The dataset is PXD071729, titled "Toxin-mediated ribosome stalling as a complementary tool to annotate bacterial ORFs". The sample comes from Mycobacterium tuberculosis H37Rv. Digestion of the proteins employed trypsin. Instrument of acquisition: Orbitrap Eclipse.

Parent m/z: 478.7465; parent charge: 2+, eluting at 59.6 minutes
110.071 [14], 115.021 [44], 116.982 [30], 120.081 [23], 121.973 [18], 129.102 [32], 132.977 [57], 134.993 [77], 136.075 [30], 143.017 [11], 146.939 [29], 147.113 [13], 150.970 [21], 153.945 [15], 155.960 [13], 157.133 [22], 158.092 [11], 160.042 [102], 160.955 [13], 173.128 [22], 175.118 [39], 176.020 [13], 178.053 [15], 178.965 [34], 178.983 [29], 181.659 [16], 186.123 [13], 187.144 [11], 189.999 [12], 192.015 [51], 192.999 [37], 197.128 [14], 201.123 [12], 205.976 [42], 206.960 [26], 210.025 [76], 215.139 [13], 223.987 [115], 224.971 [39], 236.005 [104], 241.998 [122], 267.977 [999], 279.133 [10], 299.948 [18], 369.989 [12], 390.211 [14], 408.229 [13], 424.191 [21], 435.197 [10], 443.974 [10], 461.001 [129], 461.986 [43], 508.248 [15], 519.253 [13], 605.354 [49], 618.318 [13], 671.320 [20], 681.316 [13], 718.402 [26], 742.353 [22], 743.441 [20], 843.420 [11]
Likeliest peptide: LTAYFGER
Match confidence: 90%
Modified residues: none; Formula: C44H65N11O13; Precursor mass error: +2.2 ppm; Explained intensity: 7%; Backbone bonds with an ion: 4 of 7; Source protein: DUF190 domain-containing protein (Rv3071, P95087); Location: 8-15; Taxon: Mycobacterium tuberculosis; Precursor neutral mass: 955.478 Da
Fragment annotation:
120.081  imm(F)
136.075  imm(Y)
158.092  y1-NH3
175.118  y1
187.144  a2
197.128  b2-H2O
215.139  b2
508.248  y4
671.320  y5
742.353  y6